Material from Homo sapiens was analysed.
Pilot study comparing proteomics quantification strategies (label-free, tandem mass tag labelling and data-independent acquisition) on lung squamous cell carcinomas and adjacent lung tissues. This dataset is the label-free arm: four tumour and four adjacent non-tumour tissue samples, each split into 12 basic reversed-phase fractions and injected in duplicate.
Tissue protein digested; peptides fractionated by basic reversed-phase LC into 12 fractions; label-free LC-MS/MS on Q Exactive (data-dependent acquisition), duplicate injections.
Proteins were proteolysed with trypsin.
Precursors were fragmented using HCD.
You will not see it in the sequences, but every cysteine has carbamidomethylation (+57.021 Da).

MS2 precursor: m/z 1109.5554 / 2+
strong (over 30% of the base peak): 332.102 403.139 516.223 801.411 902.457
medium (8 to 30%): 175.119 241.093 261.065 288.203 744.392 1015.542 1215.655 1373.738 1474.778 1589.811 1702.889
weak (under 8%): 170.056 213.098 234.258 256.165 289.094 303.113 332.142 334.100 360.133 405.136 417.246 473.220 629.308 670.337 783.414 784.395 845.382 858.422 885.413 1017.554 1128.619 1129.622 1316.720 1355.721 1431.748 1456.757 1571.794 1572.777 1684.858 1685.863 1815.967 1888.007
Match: (+43.01)-GCAAILDTGTSLITGPTEEIR
Estimated confidence: confident
Alternatives: nothing close
Theoretical neutral mass: 2217.0947 Da
Error: +0.7 ppm
Matched intensity: 88%
Source protein: Napsin-A (NAPSA, O96009)
Protein's organism: Homo sapiens
Neutral mass: 2217.096 Da
Peaks accounted for:
ion	m/z
y1	175.119
int AAI	256.165
b2	261.065
y2	288.203
int CAA	303.113
b3	332.102
b4	403.139
y3	417.246
b5	516.223
b6	629.308
y6	744.392
y7	801.411
b8	845.382
y8	902.457
y9	1015.542
y10	1128.619
y10 M+1	1129.622
y11	1215.655
y12	1316.720
y13-H2O	1355.721
y13	1373.738
y14-H2O	1456.757
y14	1474.778
y15-NH3	1572.777
y15	1589.811
y16-H2O	1684.858
y16-NH3	1685.863
y16	1702.889
y17	1815.967